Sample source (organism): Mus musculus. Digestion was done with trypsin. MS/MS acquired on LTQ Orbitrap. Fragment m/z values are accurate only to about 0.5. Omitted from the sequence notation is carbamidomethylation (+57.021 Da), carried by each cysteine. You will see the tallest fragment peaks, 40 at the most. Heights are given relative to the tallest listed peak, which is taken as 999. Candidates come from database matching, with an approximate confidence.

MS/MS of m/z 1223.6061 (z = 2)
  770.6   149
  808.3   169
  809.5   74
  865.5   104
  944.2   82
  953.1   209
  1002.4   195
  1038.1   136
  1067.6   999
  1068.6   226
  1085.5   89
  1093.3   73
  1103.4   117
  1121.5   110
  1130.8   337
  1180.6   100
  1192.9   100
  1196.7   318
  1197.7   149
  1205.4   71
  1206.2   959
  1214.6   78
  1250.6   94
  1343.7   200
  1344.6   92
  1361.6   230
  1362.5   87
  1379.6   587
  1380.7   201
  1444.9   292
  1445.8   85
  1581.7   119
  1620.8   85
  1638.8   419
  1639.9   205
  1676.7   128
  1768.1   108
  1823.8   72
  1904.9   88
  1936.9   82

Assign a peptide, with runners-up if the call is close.
VSGQGLHEGHTFEPAEFIIDTR(+6) 99%

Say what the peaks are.
770.6 y(6)+ | 808.3 b(8)+ | 809.5 b(8)+ iso1 | 865.5 b(9)+ | 953.1 y(16)++ | 1002.4 b(10)+ | 1038.1 y(18)++ | 1067.6 y(9)+ | 1068.6 y(9)+ iso1 | 1085.5 b(11)-H2O+ | 1093.3 y(19)-H2O++ | 1103.4 b(11)+ | 1121.5 y(20)-H2O++ | 1130.8 y(20)++ | 1196.7 y(10)+ | 1197.7 y(10)+ iso1 | 1214.6 precursor-H2O++ | 1250.6 b(12)+ | 1343.7 y(11)+ | 1344.6 y(11)+ iso1 | 1361.6 b(13)-H2O+ | 1379.6 b(13)+ | 1380.7 b(13)+ iso1 | 1444.9 y(12)+ | 1445.8 y(12)+ iso1 | 1581.7 y(13)+ | 1620.8 y(14)-H2O+ | 1638.8 y(14)+ | 1639.9 y(14)+ iso1 | 1676.7 b(16)+ | 1768.1 y(15)+ | 1823.8 b(17)+ | 1904.9 y(16)+ | 1936.9 b(18)+

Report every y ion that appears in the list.
y6, y9, y10, y11, y12, y13, y14, y15, y16, y18 and y20.

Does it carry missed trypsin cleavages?
None were missed.